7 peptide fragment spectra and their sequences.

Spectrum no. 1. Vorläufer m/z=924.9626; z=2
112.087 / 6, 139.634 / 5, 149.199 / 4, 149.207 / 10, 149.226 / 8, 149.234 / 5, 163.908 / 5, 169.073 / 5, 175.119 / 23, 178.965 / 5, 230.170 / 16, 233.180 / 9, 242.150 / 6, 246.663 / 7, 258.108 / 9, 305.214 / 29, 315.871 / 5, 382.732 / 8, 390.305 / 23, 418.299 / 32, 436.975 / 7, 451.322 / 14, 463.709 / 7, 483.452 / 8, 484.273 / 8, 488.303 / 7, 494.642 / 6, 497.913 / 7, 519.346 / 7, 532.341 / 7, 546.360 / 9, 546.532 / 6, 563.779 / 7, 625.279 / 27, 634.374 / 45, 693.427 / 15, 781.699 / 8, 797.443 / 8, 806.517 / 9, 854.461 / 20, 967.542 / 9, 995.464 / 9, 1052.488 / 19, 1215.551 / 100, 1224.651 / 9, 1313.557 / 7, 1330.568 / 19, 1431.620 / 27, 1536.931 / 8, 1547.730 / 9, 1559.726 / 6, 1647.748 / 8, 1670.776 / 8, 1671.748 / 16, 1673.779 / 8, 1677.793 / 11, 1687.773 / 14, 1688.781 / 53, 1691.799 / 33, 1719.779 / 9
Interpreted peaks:
175.119: y1
625.279: y5
995.464: y8
1052.488: y9
1215.551: y10
1330.568: y11
1431.620: y12
418.299: b1
519.346: b2
634.374: b3
797.443: b4
854.461: b5
967.542: b6
1224.651: b8
1313.557: y11-NH3
390.305: a1
242.150: internal LQ
258.108: internal QE
112.087: imm R-NH3
305.214: cleaved tag
First choice: [+304.2071]-LTDYGLQEISTC[+45.9877]R [90%]
From protein: STAM-binding protein (Stambp, Q9CQ26); Protein positions: 379-391

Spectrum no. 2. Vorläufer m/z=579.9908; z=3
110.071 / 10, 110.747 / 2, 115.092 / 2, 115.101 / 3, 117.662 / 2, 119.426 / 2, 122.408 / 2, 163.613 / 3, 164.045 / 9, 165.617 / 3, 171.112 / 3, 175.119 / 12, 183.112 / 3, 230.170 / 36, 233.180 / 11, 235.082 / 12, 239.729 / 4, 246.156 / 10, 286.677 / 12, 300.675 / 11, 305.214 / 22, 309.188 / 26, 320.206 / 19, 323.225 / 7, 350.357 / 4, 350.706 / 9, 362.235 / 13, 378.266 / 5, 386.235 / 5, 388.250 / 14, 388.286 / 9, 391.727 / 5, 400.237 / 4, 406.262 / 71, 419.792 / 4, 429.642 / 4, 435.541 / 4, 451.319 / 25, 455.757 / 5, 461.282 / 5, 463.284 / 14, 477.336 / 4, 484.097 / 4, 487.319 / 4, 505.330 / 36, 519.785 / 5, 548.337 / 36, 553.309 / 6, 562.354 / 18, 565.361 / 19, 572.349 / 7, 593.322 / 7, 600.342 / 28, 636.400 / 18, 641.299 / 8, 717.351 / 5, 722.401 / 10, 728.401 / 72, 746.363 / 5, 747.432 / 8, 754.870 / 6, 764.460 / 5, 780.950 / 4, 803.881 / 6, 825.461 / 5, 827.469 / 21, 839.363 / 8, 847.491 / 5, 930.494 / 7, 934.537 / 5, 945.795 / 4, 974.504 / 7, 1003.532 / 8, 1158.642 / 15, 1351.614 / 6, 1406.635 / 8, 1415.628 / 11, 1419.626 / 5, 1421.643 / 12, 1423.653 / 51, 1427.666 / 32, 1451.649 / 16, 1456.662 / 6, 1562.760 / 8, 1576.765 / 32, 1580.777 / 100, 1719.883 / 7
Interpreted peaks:
451.319: y1
565.361: y2
636.400: y3
764.460: y4
362.235: b1
463.284: b2
600.342: b3
300.675: b3++
728.401: b4
827.469: b5
974.504: b6
548.337: y2-NH3
747.432: y4-NH3
847.491: y5-CH4SO
572.349: a3
110.071: imm H
305.214: cleaved tag
First choice: [TMTpro]-GTHQVM[Oxidation]QANK[TMTpro] [99%]
Calculated mass: 1736.9489 Da; Intensity explained: 28%; Backbone bonds with an ion: 9 of 9; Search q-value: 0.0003; From protein: Low-density lipoprotein receptor-related protein 2 (Lrp2, A2ARV4); Protein positions: 1662-1671

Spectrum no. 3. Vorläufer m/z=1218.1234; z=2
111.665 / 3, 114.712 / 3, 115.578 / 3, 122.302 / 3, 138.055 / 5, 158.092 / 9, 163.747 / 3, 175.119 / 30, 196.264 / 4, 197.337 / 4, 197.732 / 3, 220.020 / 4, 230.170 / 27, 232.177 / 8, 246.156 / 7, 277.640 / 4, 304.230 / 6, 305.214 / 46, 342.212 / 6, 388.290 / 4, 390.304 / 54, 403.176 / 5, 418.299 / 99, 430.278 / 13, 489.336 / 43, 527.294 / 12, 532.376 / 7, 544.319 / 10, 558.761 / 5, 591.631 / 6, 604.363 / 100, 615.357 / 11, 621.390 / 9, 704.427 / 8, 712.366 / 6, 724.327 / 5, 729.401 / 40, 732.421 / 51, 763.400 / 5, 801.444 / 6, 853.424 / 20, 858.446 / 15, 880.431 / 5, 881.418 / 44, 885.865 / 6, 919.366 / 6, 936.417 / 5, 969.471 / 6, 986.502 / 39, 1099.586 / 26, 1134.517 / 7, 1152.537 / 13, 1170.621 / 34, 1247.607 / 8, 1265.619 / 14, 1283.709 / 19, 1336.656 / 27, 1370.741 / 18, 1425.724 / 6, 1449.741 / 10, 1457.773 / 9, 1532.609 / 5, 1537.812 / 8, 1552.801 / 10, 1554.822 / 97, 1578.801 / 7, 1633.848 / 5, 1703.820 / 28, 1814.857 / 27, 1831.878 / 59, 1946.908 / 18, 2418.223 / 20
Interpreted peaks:
175.119: y1
246.156: y2
430.278: y4
544.319: y5
615.357: y6
729.401: y7
858.446: y8
986.502: y9
1099.586: y10
1170.621: y11
1283.709: y12
1370.741: y13
1457.773: y14
1554.822: y15
1703.820: y16
1831.878: y17
1946.908: y18
418.299: b1
489.336: b2
604.363: b3
732.421: b4
881.418: b5
1152.537: b8
1265.619: b9
1336.656: b10
1449.741: b11
158.092: y1-NH3
342.212: y3-NH3
527.294: y5-NH3
969.471: y9-NH3
1814.857: y17-NH3
1134.517: b8-H2O
1247.607: b9-H2O
390.304: a1
704.427: a4
853.424: a5
305.214: cleaved tag
First choice: [+304.2071]-IADQC[+45.9877]PSSLAIQENANALAR [90%]
From protein: Fructose-bisphosphate aldolase B (Aldob, Q91Y97); Protein positions: 154-173

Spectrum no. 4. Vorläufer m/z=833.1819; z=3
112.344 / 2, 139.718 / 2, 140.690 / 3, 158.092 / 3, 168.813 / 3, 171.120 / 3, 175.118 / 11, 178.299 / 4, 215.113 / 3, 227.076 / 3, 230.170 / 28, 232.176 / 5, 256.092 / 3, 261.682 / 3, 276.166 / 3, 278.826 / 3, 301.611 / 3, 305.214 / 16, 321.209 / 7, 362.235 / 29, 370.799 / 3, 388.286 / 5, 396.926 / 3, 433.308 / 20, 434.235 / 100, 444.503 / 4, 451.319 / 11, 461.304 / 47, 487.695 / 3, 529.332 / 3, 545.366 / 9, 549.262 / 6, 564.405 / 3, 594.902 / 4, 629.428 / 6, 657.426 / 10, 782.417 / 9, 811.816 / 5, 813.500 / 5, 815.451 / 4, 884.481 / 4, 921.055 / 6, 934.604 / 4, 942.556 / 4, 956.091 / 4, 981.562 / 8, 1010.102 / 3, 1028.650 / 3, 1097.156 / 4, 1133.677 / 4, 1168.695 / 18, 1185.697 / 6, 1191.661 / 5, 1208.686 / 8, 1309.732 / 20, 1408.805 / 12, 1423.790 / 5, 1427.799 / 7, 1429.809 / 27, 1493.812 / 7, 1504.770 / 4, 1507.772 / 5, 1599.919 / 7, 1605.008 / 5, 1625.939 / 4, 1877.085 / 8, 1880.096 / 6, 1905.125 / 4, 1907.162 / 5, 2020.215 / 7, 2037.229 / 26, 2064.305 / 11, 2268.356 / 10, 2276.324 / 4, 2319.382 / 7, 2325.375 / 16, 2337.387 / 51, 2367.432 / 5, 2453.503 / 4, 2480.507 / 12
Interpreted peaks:
175.118: y1
276.166: y2
434.235: y4
549.262: y5
981.562: y6
1208.686: y8
1309.732: y9
1408.805: y10
921.055: y11++
2037.229: y13
362.235: b1
461.304: b2
657.426: b4
545.366: b5++
594.902: b6++
2064.305: b11
158.092: y1-NH3
1191.661: y8-NH3
2020.215: y13-NH3
1010.102: y13-H2O++
433.308: a2
629.428: a4
305.214: cleaved tag
First choice: [TMTpro]-GVPVK[TMTpro]VTNIK[TMTpro]DGTTR [99%]
Calculated mass: 2496.5209 Da; Intensity explained: 49%; Backbone bonds with an ion: 11 of 14; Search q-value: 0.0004; From protein: Argininosuccinate synthase (Ass1, P16460); Protein positions: 230-244

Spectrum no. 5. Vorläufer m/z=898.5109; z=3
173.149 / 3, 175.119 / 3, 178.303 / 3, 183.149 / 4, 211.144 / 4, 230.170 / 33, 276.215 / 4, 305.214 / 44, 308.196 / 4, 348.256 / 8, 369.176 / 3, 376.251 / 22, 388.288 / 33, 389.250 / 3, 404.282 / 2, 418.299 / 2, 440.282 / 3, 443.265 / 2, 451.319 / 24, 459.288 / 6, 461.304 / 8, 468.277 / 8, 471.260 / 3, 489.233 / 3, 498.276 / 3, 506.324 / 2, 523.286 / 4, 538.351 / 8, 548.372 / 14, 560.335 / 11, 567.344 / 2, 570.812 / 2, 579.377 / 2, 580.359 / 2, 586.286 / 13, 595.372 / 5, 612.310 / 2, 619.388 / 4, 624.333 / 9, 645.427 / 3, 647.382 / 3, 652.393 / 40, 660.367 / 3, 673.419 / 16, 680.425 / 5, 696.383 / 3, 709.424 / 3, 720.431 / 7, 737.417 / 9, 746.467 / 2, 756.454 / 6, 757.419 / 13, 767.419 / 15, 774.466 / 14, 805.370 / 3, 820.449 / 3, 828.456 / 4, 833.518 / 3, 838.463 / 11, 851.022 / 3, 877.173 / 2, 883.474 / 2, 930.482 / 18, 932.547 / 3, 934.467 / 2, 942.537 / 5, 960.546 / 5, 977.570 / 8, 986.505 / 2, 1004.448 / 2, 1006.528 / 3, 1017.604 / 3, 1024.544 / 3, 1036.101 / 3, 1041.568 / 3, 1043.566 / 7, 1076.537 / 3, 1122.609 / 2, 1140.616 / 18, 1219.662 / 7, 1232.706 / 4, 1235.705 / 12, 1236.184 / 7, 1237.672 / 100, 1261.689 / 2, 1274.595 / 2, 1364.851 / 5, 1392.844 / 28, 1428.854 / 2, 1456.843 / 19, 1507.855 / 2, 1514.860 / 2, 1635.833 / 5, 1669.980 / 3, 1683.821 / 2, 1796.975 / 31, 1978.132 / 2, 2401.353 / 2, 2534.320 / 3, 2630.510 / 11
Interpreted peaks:
451.319: y1
538.351: y2
595.372: y3
652.393: y4
767.419: y5
930.482: y6
1043.566: y7
1140.616: y8
570.812: y8++
1237.672: y9
1669.980: y10
376.251: b1
523.286: b2
624.333: b3
737.417: b4
838.463: b5
1024.544: b6
1456.843: b7
1122.609: y8-H2O
1219.662: y9-H2O
459.288: b2-CH4SO
560.335: b3-CH4SO
673.419: b4-CH4SO
774.466: b5-CH4SO
820.449: b5-H2O
960.546: b6-CH4SO
1006.528: b6-H2O
1392.844: b7-CH4SO
1978.132: b12-CH4SO
1041.568: b13-NH3++
348.256: a1
709.424: a4
1428.854: a7
877.173: precursor-CH4SO+++
183.149: internal PL-CO
211.144: internal PL
308.196: internal PPL
471.260: internal PPLY
489.233: internal PLYD
586.286: internal PPLYD
619.388: internal WK[TMTpro]
720.431: internal TWK[TMTpro]
833.518: internal ITWK[TMTpro]
305.214: cleaved tag
First choice: [TMTpro]-AM[Oxidation]TITWK[TMTpro]PPLYDGGSK[TMTpro] [99%]
Calculated mass: 2692.5080 Da; Intensity explained: 63%; Backbone bonds with an ion: 15 of 15; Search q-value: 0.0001; From protein: Titin (Ttn, A2ASS6); Protein positions: 16384-16399

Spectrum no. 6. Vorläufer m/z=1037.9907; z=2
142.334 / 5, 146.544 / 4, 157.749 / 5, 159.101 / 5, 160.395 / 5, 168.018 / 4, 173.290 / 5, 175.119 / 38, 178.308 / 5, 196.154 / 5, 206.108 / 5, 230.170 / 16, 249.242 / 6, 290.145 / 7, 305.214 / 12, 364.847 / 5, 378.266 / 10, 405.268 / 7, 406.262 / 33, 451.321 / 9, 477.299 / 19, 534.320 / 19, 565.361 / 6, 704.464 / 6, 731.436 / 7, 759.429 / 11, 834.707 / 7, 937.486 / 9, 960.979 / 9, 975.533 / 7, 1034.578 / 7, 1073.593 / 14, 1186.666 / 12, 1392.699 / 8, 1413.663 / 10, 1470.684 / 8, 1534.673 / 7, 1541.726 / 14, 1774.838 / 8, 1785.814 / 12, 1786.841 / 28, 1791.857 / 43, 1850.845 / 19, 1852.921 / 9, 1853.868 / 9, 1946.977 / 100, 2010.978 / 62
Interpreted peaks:
175.119: y1
290.145: y2
406.262: b1
477.299: b2
534.320: b3
759.429: b5
1073.593: b8
1186.666: b9
1392.699: b11
1785.814: b14
1534.673: y14-CH4SO
378.266: a1
731.436: a5
305.214: cleaved tag
First choice: [+304.2071]-TAGPQSQVLC[+45.9877]GVM[+15.9949]M[+15.9949]DR [90%]
From protein: Alpha-adducin (Add1, Q9QYC0); Protein positions: 516-531

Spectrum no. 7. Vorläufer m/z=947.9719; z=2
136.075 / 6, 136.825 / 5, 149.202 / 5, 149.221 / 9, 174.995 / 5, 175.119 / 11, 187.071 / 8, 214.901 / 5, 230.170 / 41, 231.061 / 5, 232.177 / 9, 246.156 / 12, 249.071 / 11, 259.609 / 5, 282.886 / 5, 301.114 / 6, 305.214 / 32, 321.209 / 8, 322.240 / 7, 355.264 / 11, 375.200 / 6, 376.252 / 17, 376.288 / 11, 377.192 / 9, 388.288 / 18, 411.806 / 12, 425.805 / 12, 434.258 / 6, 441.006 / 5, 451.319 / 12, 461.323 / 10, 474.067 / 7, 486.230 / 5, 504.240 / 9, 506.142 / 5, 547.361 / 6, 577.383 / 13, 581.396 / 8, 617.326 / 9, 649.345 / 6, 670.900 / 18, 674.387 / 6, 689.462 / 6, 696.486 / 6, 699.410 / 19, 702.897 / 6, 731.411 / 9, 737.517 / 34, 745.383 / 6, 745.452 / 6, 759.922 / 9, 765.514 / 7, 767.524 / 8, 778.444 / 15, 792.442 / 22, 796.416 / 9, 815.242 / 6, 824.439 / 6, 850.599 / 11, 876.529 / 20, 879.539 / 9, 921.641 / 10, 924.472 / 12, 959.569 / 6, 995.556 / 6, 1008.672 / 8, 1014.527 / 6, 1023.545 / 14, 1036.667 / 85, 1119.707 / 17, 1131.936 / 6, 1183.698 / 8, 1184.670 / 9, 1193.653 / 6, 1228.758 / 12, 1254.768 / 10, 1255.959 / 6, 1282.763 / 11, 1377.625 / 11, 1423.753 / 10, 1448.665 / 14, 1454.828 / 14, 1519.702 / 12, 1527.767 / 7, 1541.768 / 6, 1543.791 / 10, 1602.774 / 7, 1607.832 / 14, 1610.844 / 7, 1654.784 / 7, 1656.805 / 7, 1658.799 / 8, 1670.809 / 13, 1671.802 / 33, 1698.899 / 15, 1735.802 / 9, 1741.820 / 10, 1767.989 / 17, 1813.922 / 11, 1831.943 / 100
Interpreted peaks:
249.071: y2
737.517: b1
850.599: b2
921.641: b3
1036.667: b4
1183.698: b5
231.061: y2-H2O
1119.707: b5-CH4SO
1282.763: b6-CH4SO
1008.672: a4
136.075: imm Y
305.214: cleaved tag
First choice: [TMTpro]-K[TMTpro]LADM[Oxidation]YGGGEDD [90%]
Calculated mass: 1893.9275 Da; Intensity explained: 20%; Backbone bonds with an ion: 6 of 11; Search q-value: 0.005

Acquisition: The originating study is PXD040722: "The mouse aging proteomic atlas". Sample species: Mus musculus. Proteins were subjected to digestion with trypsin. The mass spectrometer used for acquisition was Orbitrap Fusion Lumos.